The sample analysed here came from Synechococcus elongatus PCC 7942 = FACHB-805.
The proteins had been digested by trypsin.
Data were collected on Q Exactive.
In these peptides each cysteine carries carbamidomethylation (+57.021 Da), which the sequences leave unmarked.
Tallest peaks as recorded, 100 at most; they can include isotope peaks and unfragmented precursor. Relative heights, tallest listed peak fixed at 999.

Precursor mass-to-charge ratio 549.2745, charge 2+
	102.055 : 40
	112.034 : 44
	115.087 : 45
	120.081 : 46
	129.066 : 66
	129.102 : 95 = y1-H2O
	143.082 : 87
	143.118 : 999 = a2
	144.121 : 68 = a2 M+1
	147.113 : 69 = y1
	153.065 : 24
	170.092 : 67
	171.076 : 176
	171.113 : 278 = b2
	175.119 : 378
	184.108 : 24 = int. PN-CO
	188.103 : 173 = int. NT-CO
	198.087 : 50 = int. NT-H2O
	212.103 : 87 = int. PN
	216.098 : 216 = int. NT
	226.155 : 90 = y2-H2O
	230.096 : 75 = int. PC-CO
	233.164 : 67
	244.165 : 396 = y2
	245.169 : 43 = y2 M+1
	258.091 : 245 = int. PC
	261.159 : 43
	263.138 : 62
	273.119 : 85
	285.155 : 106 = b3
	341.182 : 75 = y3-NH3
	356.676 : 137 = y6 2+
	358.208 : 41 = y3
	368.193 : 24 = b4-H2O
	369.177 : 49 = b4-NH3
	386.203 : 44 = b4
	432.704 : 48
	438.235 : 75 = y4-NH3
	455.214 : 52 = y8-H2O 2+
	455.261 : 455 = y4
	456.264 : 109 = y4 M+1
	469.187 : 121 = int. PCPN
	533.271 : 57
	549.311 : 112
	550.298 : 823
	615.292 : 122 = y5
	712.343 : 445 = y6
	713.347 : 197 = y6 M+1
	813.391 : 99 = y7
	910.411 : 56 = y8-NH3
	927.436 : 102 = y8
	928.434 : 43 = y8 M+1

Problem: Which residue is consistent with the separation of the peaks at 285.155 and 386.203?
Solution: They sit 101.048 apart, and that matches threonine (T) (residue mass 101.048).

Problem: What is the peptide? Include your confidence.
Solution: GINTPCPNPK
Chance of being right: 99%

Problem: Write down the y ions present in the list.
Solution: y1, y2, y3, y4, y5, y6, y7 and y8.

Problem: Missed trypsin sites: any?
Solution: There are none.

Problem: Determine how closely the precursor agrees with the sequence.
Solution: Error +0.8 ppm vs. calculated m/z 549.2740.

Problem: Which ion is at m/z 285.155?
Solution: The peak at m/z 285.155 is b3: the first 3 residues (GIN), charge 1+.